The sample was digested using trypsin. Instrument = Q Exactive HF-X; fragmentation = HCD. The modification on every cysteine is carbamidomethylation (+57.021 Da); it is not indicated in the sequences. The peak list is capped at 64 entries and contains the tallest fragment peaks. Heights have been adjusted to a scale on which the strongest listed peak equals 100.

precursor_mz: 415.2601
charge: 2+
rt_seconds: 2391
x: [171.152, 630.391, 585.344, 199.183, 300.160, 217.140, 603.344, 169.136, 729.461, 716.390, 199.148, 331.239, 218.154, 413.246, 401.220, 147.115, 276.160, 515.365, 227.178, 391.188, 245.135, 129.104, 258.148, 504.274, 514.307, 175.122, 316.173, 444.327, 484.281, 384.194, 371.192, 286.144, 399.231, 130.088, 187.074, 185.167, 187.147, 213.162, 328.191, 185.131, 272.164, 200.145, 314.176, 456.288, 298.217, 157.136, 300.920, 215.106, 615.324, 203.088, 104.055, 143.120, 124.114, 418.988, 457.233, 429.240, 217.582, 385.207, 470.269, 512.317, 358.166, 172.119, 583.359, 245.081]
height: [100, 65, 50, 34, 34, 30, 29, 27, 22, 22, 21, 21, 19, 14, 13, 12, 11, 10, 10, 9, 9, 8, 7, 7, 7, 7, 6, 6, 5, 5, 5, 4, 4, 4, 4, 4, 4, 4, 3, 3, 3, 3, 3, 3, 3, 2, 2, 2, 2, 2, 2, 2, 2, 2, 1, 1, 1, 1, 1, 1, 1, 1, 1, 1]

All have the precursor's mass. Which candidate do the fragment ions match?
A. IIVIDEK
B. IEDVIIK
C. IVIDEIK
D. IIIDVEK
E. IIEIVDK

A
In terms of matched b and y ions, the counts are 6 for A, 3 for B, 3 for C, 4 for D and 3 for E.

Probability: 0.99
Ions assigned:
129.104 → y1-H2O
130.088 → y1-NH3
147.115 → y1
199.183 → a2
227.178 → b2
258.148 → y2-H2O
276.160 → y2
391.188 → y3
504.274 → y4
603.344 → y5
Probable co-eluting peptide: VVDALIAK (2+), giving b2 199.148, y2 218.154, b3 314.176, y3 331.239, y4 444.327, y5 515.365, y6 630.391, y7 729.461